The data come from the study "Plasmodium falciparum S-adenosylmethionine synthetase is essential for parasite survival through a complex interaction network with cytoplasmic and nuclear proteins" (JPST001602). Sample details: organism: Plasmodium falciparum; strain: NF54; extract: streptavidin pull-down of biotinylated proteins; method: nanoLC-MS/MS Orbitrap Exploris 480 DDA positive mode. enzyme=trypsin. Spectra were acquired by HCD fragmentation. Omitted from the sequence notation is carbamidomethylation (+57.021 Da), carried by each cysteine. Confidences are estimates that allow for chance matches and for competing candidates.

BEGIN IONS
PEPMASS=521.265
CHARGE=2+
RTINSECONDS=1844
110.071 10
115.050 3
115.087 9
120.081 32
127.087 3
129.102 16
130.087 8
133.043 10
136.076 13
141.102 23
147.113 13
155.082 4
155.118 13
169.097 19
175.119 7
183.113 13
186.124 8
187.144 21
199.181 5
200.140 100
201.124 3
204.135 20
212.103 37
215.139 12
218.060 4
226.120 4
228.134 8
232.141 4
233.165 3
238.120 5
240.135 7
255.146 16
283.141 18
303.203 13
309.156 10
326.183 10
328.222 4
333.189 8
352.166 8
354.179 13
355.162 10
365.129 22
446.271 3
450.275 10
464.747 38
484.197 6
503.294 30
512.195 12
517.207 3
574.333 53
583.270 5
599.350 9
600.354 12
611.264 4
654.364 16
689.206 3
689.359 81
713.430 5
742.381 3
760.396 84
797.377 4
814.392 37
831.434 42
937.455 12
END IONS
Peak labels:
120.08: imm F
129.10: y1-H2O
130.09: y1-NH3
133.04: imm C(cam)
147.11: y1
186.12: y2-H2O
200.14: a2
204.14: y2
228.13: b2
303.20: y3
352.17: GFF internal
365.13: CGF internal
450.28: y4
512.20: CGFF internal
654.36: y6
814.39: y7
Candidates, best first: {"NICGFFVGK": 0.99}
Explained intensity: 32%
Cleavages seen: 6 of 8
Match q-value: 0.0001
Observed mass: 1040.515 Da
Order not shown by the fragments: N1-I2, G4-F5